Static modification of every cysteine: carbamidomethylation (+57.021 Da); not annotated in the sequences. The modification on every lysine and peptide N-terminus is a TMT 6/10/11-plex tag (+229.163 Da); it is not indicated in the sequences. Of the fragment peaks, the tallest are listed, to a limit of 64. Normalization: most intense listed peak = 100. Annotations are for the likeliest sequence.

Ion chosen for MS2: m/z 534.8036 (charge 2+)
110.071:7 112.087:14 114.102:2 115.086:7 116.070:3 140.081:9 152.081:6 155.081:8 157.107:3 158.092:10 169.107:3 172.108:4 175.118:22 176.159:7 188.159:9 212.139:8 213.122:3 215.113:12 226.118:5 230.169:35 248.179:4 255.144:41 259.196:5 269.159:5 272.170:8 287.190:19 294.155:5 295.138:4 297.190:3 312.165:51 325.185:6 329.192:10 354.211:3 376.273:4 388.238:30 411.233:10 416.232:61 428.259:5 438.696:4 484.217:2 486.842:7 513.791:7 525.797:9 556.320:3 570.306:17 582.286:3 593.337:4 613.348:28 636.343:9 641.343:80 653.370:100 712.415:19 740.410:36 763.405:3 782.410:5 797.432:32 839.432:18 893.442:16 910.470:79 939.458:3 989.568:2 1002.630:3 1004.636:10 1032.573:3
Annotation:
175.118: y(1)
272.170: y(2)
329.192: y(3)
428.259: y(4)
556.320: y(6)
653.370: y(7)
782.410: y(8)
287.190: b(1)
416.232: b(2)
570.306: b(4)
641.343: b(5)
740.410: b(6)
797.432: b(7)
157.107: y(1)-18
158.092: y(1)-17
255.144: y(2)-17
312.165: y(3)-17
411.233: y(4)-17
636.343: y(7)-17
259.196: a(1)
388.238: a(2)
613.348: a(5)
712.415: a(6)
525.797: precursor-18(2+)
155.081: internal PG
226.118: internal PGA
325.185: internal PGAV
112.087: imm. R-17
230.169: tag ion
Peptide call: GEPGAVGPR
Chance of being right: 0.99
Mass error: -0.0 ppm
Intensity explained: 72%
Source protein: Fibrillar collagen NC1 domain-containing protein (NEMVEDRAFT_v1g80945, A7RG67)
Protein positions: 22-30
Measured neutral mass: 1067.593 Da
Order taken from the database: none

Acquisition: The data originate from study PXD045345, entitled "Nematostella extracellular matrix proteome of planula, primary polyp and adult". Material from Nematostella vectensis was analysed. Conditions of this sample: material: decellularized mesoglea (extracellular matrix). Cleavage enzyme: trypsin. Spectrometer: Q Exactive.